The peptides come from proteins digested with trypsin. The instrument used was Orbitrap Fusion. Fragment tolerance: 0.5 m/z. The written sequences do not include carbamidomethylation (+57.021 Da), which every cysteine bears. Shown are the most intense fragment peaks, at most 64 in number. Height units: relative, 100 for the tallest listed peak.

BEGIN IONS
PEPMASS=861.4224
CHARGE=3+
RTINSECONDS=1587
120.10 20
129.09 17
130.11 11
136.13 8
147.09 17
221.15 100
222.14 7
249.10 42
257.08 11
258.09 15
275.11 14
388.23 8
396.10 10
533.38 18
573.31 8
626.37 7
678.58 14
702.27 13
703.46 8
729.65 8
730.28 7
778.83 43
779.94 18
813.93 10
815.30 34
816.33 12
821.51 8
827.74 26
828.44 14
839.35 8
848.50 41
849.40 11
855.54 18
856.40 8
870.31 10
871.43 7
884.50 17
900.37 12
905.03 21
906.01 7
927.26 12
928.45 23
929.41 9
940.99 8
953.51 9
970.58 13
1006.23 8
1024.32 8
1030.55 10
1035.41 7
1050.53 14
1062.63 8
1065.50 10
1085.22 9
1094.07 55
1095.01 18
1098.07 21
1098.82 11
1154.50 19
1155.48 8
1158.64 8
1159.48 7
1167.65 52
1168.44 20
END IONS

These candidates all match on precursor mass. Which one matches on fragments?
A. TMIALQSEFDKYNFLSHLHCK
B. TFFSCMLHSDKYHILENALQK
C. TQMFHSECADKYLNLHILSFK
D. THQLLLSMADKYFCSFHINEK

TFFSCMLHSDKYHILENALQK, option B.

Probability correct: 0.99
Annotation:
- immonium F, 120.10
- y1-H2O, 129.09
- immonium Y, 136.13
- y1, 147.09
- a2, 221.15
- b2, 249.10
- y2-H2O, 257.08
- y2-NH3, 258.09
- y2, 275.11
- y3, 388.23
- b3, 396.10
- y9²⁺, 533.38
- y5, 573.31
- y6, 702.27
- y18³⁺, 729.65
- y19³⁺, 778.83
- y7, 815.30
- y7+i, 816.33
- b13²⁺ or y20³⁺, 827.74
- y14-H2O²⁺, 839.35
- y14²⁺, 848.50
- parent-H2O³⁺, 855.54
- b14²⁺, 884.50
- y15²⁺, 905.03
- y8, 928.45
- y8+i, 929.41
- b15²⁺, 940.99
- y16²⁺, 970.58
- b8, 1024.32
- y17²⁺, 1050.53
- b17²⁺, 1062.63
- y9, 1065.50
- y18²⁺, 1094.07
- b18²⁺, 1098.07
- b19²⁺, 1154.50
- y19-H2O²⁺, 1158.64
- y19²⁺, 1167.65